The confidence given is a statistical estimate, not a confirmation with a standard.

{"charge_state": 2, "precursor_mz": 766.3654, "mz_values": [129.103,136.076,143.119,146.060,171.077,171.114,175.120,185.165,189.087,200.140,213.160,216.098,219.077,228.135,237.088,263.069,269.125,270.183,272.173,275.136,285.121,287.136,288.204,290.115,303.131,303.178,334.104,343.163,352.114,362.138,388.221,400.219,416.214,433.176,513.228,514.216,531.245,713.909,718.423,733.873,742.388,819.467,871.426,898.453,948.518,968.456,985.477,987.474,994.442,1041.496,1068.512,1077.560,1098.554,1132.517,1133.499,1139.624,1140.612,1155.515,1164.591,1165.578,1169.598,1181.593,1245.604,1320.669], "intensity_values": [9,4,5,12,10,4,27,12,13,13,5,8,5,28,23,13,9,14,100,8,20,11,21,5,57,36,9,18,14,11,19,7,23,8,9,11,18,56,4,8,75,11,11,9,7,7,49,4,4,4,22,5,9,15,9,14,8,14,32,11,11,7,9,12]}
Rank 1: ASQLM(+15.99)NEPLNDQR - very high, 99%
Modified residues: oxidation on M5 | Molecular formula: C61H102N20O24S | Calculated mass: 1530.7097 Da | Share of listed intensity explained: 29% | Bonds covered: 7 of 12 | Observed mass: 1530.716 Da | Peptide ends: one end was not made by the enzyme | Order not fixed by the main ion series: A1-Q3, P8-D11
Explained peaks: 175.120 (y1), 269.125 (b3-H2O), 287.136 (b3), 303.178 (y2), 343.163 (internal LND), 400.219 (b4), 742.388 (y6), 871.426 (y7), 968.456 (y8-NH3), 985.477 (y8), 1068.512 (y9-CH4SO), 1132.517 (y9), 1181.593 (y10-CH4SO), 1245.604 (y10)

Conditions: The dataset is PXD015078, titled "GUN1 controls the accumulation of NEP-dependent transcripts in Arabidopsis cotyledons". The sample analysed here came from Arabidopsis thaliana. Sample details: strain: Col-0; genotype: wild type; material: seedlings (cotyledons); treatment: lincomycin; time: 6 days after sowing; extract: soluble protein fraction. The enzyme used for digestion was trypsin. Data acquired on Q Exactive.